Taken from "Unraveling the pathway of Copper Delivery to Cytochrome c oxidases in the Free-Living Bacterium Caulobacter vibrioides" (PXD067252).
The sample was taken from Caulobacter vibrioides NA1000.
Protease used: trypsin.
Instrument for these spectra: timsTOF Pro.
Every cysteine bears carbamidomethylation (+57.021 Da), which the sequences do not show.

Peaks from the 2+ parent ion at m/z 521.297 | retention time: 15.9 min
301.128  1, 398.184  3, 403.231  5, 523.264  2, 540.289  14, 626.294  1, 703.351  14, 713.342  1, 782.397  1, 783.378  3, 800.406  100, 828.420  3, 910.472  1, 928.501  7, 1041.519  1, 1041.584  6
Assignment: LKPYHVER
Reliability: very strong
Modifications: none; Formula: C48H76N14O12; Theoretical neutral mass: 1040.5767 Da; Bonds covered: 5 of 7; Protein: Glycosyltransferase (CCNA_00466, A0A0H3C5G9); Position in protein: 63-70
Annotated peaks:
internal YH 301.128
internal PYH 398.184
y3 403.231
y4-NH3 523.264
y4 540.289
internal PYHVE 626.294
y5 703.351
y6-H2O 782.397
y6-NH3 783.378
y6 800.406
y7 928.501
parent 1041.584